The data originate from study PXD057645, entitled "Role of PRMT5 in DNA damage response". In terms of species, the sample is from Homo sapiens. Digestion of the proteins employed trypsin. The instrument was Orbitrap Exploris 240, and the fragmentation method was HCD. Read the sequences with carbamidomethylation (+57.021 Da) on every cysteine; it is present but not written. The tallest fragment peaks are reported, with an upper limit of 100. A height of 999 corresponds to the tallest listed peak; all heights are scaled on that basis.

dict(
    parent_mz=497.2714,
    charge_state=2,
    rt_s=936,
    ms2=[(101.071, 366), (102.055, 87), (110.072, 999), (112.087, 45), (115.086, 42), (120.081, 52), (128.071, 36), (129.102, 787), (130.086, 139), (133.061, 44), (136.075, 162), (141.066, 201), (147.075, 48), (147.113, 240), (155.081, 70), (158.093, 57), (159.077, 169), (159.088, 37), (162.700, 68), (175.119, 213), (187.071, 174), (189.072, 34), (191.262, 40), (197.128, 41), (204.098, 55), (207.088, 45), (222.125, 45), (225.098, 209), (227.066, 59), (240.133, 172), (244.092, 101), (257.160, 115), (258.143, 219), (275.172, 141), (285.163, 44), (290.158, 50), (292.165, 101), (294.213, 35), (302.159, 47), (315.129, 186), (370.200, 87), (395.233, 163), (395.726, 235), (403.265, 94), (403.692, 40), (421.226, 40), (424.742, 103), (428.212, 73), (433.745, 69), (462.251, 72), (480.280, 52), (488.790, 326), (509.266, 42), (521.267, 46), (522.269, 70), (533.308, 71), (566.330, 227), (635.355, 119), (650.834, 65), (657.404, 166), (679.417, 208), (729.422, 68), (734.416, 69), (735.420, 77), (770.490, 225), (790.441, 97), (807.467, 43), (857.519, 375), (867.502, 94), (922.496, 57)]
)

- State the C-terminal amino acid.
  K, that is, lysine.

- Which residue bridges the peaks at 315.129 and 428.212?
  The difference is 113.083, which corresponds to leucine or isoleucine (L/I), residue mass 113.084.

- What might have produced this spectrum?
  ADQLYKQK
Conf.: 0.99
Could also be: none close

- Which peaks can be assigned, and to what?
  129.102 is y1-H2O+ | 101.071 is immonium Q | 147.113 is y1+ | 395.726 is y6-NH3++ | 566.330 is y4+ | 258.143 is y2-NH3+ | 679.417 is y5+ | 315.129 is b3+ | 187.071 is b2+ | 159.077 is a2+ | 136.075 is immonium Y | 275.172 is y2+ | 130.086 is y1-NH3+ | 257.160 is y2-H2O+ | 790.441 is y6-NH3+ | 403.265 is y3+ | 428.212 is b4+ | 533.308 is internal-QLYK | 922.496 is y7+ | 807.467 is y6+

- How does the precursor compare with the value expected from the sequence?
  The computed m/z is 497.2718; the error is therefore -0.9 ppm.